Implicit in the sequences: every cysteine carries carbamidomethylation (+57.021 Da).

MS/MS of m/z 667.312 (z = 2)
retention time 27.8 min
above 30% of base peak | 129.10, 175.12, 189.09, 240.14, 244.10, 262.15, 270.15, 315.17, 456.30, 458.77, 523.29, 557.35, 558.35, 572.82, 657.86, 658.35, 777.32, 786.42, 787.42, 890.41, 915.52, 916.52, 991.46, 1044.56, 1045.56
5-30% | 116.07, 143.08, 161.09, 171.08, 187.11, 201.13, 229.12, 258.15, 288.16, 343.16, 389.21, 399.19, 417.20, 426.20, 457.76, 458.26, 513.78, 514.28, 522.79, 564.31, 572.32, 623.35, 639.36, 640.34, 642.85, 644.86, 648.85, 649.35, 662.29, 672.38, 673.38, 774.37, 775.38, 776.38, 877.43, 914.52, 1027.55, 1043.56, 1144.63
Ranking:
* AGDVTIDNNGDSR, probability 99%
Modified residues: none; Molecular formula: C51H84N18O24; Explained intensity: 19%; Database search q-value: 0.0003; Order taken from the database: A1-D3, N8-D11
Identified fragments:
y1 +R	175.12
y2 +S	262.15
y6	662.29
y7 +D	777.32
y8 +I	890.41
y9 +T	991.46
b3 +AGD	244.10
b4 +V	343.16
b5-H2O	426.20
a4	315.17

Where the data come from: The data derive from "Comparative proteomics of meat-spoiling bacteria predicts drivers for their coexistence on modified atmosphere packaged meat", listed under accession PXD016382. Experimental condition: material: bacterial cells; medium: meat simulation medium; time: exponential growth phase. Enzyme used for proteolysis: trypsin. MS/MS on Q Exactive HF-X, fragmentation by HCD.